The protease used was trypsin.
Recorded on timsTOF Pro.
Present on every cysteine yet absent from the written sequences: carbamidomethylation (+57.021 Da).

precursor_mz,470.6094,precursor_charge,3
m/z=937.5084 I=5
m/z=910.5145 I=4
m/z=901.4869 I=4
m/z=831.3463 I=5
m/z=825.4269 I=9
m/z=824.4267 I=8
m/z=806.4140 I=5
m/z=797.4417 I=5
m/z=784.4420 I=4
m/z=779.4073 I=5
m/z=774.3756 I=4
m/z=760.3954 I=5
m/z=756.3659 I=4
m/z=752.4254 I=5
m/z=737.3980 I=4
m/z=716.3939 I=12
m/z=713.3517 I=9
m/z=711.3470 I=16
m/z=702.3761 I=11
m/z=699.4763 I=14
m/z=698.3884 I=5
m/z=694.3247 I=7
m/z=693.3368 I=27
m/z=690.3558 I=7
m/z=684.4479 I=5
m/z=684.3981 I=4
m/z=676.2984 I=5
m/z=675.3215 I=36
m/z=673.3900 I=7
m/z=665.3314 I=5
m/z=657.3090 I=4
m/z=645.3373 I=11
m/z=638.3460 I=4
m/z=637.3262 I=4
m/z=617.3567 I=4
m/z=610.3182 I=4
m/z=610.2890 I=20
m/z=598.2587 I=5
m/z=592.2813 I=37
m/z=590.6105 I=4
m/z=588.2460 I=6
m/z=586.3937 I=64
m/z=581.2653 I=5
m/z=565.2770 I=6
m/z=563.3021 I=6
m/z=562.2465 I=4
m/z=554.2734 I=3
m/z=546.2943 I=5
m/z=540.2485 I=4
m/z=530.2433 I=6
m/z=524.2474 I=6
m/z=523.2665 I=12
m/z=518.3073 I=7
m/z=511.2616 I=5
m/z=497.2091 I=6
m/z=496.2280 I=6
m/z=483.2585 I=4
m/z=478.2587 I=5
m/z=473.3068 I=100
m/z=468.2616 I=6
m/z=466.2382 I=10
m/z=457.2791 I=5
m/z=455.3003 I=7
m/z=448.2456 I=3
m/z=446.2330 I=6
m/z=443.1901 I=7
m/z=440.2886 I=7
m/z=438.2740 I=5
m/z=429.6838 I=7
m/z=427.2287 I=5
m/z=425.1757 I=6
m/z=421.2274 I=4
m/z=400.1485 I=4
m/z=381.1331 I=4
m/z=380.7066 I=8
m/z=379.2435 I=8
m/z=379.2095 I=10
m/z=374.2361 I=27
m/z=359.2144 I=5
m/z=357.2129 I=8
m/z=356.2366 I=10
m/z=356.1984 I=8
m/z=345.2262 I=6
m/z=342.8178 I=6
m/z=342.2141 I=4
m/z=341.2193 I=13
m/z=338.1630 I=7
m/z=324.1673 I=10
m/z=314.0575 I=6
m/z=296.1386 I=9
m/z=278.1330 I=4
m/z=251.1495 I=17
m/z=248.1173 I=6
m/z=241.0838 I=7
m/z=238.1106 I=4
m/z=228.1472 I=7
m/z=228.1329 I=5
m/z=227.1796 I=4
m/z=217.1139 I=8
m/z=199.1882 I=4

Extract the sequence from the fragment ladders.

Neutral precursor mass: 1408.806 Da, from m/z 470.6094 at charge 3+.

y series, C-terminal end first, starting from the mass of water plus a proton (19.018):
y ion 374.2361: +355.2183 = an unresolved gap
y ion 473.3068: +99.0707 = V
y ion 586.3937: +113.0869 = L/I
y ion 699.4763: +113.0826 = L/I
Step from the last y ion to MH+: 710.34 = an unresolved gap

The b series goes from the N-terminus, and its starting value is a proton (1.007):
b2 251.1495: +250.1422 = a gap that could be H + L/I
b3 379.2095: +128.0600 = Q
b4 466.2382: +87.0287 = S
b5 523.2665: +57.0283 = G
b6 610.2890: +87.0225 = S
b7 711.3470: +101.0580 = T
b8 824.4267: +113.0797 = L/I
b9 937.5084: +113.0817 = L/I

The steps fix {250.1422}QSGSTLLV{355.2183}, where a mass stands for residues that they leave open. Leu and Ile weigh the same, so both are written L.

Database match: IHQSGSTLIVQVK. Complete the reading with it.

250.1422 Da is IH, whose residues add up to 250.143.
355.2183 Da is QVK, whose residues add up to 355.222.
Whole peptide: calculated 1408.804 Da, measured 1408.806.

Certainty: confident
Annotation:
m/z 228.13: int(VQ)
m/z 251.15: b2
m/z 341.22: int(IVQ)
m/z 357.21: y3-NH3
m/z 374.24: y3
m/z 379.21: b3
m/z 440.29: int(IVQV)
m/z 455.30: y4-H2O
m/z 466.24: b4
m/z 473.31: y4
m/z 523.27: b5
m/z 586.39: y5
m/z 592.28: b6-H2O
m/z 610.29: b6
m/z 693.34: b7-H2O
m/z 694.32: b7-NH3
m/z 699.48: y6
m/z 711.35: b7
m/z 806.41: b8-H2O
m/z 824.43: b8
m/z 937.51: b9